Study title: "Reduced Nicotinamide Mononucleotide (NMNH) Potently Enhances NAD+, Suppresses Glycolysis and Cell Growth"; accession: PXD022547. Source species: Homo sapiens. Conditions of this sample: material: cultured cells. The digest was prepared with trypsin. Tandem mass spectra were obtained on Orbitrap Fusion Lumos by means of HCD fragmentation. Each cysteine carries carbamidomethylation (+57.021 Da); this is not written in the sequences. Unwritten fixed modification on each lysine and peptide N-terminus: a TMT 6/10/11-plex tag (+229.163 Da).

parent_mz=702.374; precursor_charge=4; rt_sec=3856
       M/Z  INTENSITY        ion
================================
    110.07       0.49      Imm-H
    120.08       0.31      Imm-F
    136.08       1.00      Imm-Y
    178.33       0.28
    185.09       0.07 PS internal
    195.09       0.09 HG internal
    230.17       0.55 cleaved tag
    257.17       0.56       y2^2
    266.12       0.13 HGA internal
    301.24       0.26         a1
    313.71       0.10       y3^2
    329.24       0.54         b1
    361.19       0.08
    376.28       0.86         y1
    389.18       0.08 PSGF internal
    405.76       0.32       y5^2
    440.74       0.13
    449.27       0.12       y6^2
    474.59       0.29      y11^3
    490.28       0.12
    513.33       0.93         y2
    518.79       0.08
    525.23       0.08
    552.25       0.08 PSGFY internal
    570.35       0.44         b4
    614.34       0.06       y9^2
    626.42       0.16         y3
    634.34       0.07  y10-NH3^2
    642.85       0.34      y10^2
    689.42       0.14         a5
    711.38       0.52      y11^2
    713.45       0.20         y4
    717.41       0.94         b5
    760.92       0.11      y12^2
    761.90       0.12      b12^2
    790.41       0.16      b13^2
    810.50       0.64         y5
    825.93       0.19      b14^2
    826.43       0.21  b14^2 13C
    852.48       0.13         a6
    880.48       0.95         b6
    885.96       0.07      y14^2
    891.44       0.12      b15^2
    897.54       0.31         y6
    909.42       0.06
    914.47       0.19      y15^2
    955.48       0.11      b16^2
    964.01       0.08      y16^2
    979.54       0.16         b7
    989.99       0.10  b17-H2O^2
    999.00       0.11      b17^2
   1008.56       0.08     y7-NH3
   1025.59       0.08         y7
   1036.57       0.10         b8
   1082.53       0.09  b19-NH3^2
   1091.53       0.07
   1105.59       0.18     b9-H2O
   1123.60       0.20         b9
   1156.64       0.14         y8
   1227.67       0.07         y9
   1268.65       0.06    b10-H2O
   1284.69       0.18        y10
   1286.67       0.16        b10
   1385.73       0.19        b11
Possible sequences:
1. VPSGFYVGSYVHGAMQSPSLHK (99%)
Modified residues: only the fixed ones | Chemical formula: C123[13C]8H198N30[15N]2O34S | Calculated mass: 2805.4678 Da | Intensity explained: 94% | Cleavages seen: 19 of 21 | From protein: Elongation factor Ts, mitochondrial (TSFM, P43897) | Protein positions: 207-228 | Protein's organism: Homo sapiens | Measured neutral mass: 2805.467 Da | Order not shown by the fragments: P2-G4